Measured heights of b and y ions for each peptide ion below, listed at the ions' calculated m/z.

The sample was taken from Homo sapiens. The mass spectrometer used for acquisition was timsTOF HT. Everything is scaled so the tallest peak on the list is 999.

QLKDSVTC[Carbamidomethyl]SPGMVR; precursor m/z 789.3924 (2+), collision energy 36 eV
242.150, 999 "b2"
370.245, 366 "b3"
485.272, 340 "b4"
559.302, 731 "y5"
671.372, 594 "b6"
772.420, 320 "b7"
806.365, 405 "y7"
907.412, 503 "y8"
1006.481, 581 "y9"
1093.513, 189 "y10"
1208.540, 640 "y11"

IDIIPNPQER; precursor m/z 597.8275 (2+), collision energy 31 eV
342.202, 963 "b3"
455.286, 313 "b4"
529.273, 692 "y4"
643.316, 325 "y5"
740.369, 999 "y6"
853.453, 385 "y7"
966.537, 199 "y8"
1081.564, 211 "y9"

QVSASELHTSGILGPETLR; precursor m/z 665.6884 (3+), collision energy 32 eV
308.177, 999 "y5 2+"
615.346, 200 "y5"
672.367, 911 "y6"
785.452, 452 "y7"
805.431, 576 "y15 2+"
884.465, 664 "y17 2+"
1042.589, 165 "y10"

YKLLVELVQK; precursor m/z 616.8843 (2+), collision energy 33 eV
292.166, 333 "b2"
405.250, 570 "b3"
616.366, 999 "y5"
617.402, 736 "b5"
715.435, 315 "y6"
746.445, 473 "b6"
828.519, 368 "y7"
941.603, 456 "y8"

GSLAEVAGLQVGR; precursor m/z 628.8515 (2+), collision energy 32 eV
258.145, 792 "b3"
331.209, 565 "y3"
458.225, 613 "b5"
459.267, 584 "y4"
629.373, 952 "y6"
700.410, 698 "y7"
799.478, 999 "y8"
928.521, 905 "y9"
999.558, 584 "y10"

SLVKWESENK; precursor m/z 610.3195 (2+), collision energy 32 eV
261.156, 450 "y2"
300.192, 999 "b3"
477.230, 412 "y4"
606.273, 203 "y5"
614.366, 538 "b5"
743.409, 494 "b6"
792.352, 252 "y6"
920.447, 401 "y7"
1019.516, 450 "y8"

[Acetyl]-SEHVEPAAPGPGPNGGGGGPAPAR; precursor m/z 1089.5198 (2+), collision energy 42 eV
396.151, 472 "b3"
624.262, 999 "b5"
863.389, 310 "b8"
1315.650, 304 "y16"
1382.634, 418 "b14"

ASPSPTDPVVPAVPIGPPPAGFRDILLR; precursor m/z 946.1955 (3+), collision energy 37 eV
343.161, 786 "b4"
514.371, 999 "y4"
656.289, 426 "b7"
809.975, 433 "y15 2+"
943.554, 926 "y18 2+"
951.478, 373 "b10"
993.088, 206 "y19 2+"
1091.149, 613 "y21 2+"
1148.662, 426 "y22 2+"
1247.713, 746 "y24 2+"